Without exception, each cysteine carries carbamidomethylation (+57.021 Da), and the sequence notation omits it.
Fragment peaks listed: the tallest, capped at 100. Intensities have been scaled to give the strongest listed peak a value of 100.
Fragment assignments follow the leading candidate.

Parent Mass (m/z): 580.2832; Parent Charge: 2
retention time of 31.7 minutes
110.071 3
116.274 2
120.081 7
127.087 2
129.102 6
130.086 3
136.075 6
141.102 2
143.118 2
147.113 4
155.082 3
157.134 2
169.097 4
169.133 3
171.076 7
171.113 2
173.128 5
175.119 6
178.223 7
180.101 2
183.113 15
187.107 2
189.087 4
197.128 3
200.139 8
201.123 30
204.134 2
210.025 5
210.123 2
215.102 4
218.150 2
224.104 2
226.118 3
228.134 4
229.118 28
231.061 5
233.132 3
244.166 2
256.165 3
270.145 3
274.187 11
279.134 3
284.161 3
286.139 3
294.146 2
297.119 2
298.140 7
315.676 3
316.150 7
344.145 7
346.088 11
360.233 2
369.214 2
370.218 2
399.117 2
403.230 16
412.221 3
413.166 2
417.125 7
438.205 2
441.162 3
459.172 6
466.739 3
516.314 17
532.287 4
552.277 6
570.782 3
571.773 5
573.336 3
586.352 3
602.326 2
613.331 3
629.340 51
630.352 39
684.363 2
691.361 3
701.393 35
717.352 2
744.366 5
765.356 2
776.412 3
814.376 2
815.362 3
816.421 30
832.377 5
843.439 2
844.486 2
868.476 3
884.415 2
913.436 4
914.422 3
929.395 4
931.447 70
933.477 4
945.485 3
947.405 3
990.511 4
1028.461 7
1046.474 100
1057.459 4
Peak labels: [(274.187, "y2 +RV"), (403.230, "y3 +E"), (516.314, "y4 +L"), (630.352, "y5 +N"), (701.393, "y6 +A"), (816.421, "y7 +D"), (931.447, "y8 +D"), (1046.474, "y9 +D"), (229.118, "b2 +ID"), (344.145, "b3 +D"), (459.172, "b4 +D"), (613.331, "y5-NH3"), (684.363, "y6-NH3"), (913.436, "y8-H2O"), (914.422, "y8-NH3"), (1028.461, "y9-H2O"), (441.162, "b4-H2O"), (201.123, "a2"), (316.150, "a3"), (571.773, "p-NH3^2"), (200.139, "int. NL-CO"), (228.134, "int. NL"), (231.061, "int. DD"), (346.088, "int. DDD"), (417.125, "int. DDDA")]
Match: IDDDANLERV
Conf.: almost certain
Molecular formula: C47H78N14O20 | Calculated monoisotopic mass: 1158.5517 Da | Error: +0.1 ppm | Matched intensity: 60% | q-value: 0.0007 | From protein: All-trans-retinol dehydrogenase [NAD(+)] ADH4 (ADH4, P08319) | Taxon: Homo sapiens | Measured neutral mass: 1158.552 Da | Peptide ends: one end was not made by the enzyme

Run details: This sample is of Homo sapiens origin. The proteins were cleaved with trypsin. The instrument was Orbitrap Fusion Lumos, and the fragmentation method was HCD.